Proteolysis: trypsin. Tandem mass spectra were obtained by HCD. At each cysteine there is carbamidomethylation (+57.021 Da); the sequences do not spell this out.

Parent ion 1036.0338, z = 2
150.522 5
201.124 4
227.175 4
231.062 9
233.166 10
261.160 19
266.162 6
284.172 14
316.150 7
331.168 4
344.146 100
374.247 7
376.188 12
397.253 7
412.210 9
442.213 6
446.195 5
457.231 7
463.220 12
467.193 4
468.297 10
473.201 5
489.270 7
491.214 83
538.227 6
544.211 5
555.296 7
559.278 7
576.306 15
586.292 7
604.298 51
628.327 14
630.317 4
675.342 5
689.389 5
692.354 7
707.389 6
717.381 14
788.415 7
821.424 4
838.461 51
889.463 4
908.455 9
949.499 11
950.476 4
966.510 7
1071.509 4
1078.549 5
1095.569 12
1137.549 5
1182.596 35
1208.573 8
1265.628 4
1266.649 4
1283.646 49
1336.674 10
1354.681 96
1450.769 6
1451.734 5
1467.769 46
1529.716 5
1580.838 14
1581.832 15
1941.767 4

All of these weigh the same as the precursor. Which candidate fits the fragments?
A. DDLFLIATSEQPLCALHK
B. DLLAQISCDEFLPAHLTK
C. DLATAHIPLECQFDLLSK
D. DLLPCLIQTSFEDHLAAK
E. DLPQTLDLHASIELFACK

Select A (DDLFLIATSEQPLCALHK). Matched b and y ions stand at 19 for A, 0 for B, 1 for C, 0 for D and 1 for E.

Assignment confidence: 0.99
Marked peaks: {"LI internal": 227.18, "b(2)+": 231.06, "LF-CO internal": 233.17, "LF internal": 261.16, "y(2)-H2O+": 266.16, "y(2)+": 284.17, "a(3)+": 316.15, "b(3)+": 344.15, "LFL internal": 374.25, "DLF internal": 376.19, "y(3)+": 397.25, "PLCA internal": 442.21, "a(4)+": 463.22, "y(4)+": 468.30, "b(4)-H2O+": 473.20, "DLFL internal": 489.27, "b(4)+": 491.21, "PLCAL internal": 555.30, "a(5)+": 576.31, "b(5)-H2O+": 586.29, "b(5)+": 604.30, "y(5)+": 628.33, "a(6)+": 689.39, "PLCALH internal": 692.35, "b(6)+": 717.38, "b(7)+": 788.42, "y(7)-NH3+": 821.42, "y(7)+": 838.46, "b(8)+": 889.46, "y(8)-NH3+": 949.50, "y(8)+": 966.51, "y(9)-NH3+": 1078.55, "y(9)+": 1095.57, "y(10)+": 1182.60, "y(11)-H2O+": 1265.63, "y(11)+": 1283.65, "y(12)-H2O+": 1336.67, "y(12)+": 1354.68, "y(13)+": 1467.77, "y(14)+": 1580.84, "y(14)+ isotope": 1581.83}